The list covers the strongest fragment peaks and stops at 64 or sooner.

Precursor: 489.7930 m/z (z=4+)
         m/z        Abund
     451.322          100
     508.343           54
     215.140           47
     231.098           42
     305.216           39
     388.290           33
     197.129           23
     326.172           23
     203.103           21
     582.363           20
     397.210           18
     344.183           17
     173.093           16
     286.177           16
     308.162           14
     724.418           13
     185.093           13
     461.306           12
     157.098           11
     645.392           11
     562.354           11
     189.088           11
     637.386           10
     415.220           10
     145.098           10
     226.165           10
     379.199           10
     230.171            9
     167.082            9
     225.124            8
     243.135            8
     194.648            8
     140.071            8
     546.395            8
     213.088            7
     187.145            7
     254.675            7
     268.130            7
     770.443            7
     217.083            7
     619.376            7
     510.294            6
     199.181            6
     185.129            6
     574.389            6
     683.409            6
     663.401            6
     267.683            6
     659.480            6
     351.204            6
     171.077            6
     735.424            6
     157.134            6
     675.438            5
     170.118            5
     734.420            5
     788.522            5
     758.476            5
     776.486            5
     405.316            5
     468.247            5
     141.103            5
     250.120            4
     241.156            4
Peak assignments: 451.322 y1; 226.165 y1^2; 508.343 y2; 254.675 y2^2; 637.386 y3; 724.418 y4; 231.098 b2; 344.183 b3; 619.376 y3-H2O; 213.088 b2-H2O; 326.172 b3-H2O; 203.103 a2; 645.392 internal K[TMTpro]ET-H2O; 659.480 internal LLK[TMTpro]; 663.401 internal K[TMTpro]ET; 675.438 internal LK[TMTpro]E; 776.486 internal LK[TMTpro]ET; 788.522 internal ELLK[TMTpro]; 305.216 intact tag
Candidate peptides:
1) TELLK[TMTpro]ETISEGK[TMTpro], firm, 99%
Modifications: a TMTpro tag on K5 and a TMTpro tag on K12; Elemental formula: C74[13C]14H152N16[15N]4O28; Mass error: -0.4 ppm; Share of listed intensity explained: 46%; Bonds covered: 6 of 11; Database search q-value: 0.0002; From protein: Myelin-oligodendrocyte glycoprotein (Mog, Q61885); Residues: 97-108; Order not fixed by the main ion series: T1-E2, L4-I8

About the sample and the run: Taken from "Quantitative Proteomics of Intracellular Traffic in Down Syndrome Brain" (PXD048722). Organism: Mus musculus. Sample conditions: strain: Ts65Dn x B6C3F1 offspring; material: cerebral cortex synaptic fraction; extract: Triton-insoluble synaptic fraction. The peptides come from proteins digested with trypsin. Acquisition instrument: Orbitrap Fusion.